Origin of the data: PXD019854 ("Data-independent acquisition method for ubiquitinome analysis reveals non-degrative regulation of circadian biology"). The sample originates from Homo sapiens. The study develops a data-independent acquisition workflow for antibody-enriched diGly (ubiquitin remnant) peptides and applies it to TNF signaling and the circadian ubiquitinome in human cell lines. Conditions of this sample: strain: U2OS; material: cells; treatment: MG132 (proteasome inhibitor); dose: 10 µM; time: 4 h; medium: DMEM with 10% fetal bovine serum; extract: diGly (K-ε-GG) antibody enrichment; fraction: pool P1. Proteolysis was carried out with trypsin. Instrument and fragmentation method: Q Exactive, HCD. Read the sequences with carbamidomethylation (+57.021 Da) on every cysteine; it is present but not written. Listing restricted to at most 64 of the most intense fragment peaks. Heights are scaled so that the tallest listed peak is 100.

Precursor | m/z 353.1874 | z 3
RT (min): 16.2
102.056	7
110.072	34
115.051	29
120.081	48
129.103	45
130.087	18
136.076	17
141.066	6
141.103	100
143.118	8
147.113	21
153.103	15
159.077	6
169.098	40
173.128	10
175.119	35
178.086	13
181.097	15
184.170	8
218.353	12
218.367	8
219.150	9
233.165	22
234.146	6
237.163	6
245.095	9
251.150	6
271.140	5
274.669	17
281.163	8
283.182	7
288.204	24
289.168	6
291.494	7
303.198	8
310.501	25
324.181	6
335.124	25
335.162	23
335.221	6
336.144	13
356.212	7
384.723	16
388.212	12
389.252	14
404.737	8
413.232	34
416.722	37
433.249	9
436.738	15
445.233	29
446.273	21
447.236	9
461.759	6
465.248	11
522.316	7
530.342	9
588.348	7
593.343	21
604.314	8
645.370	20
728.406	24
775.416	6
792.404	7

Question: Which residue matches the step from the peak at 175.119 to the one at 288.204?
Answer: Spacing 113.085 -> leucine or isoleucine (L/I), residue mass 113.084.

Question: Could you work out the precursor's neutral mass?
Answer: Take the m/z, subtract 1.00728, multiply what remains by 3, and you get 1056.540 Da.

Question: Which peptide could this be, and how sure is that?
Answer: APPM[Oxidation]DK[GG]LR, probability 0.99

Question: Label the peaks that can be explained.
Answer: a2 141.103 | b2 169.098 | y1 175.119 | y2 288.204 | y6-CH4SO 2+ 413.232 | y6 2+ 445.233 | y3 530.342 | y4 645.370 | y5-CH4SO 728.406 | y5 792.404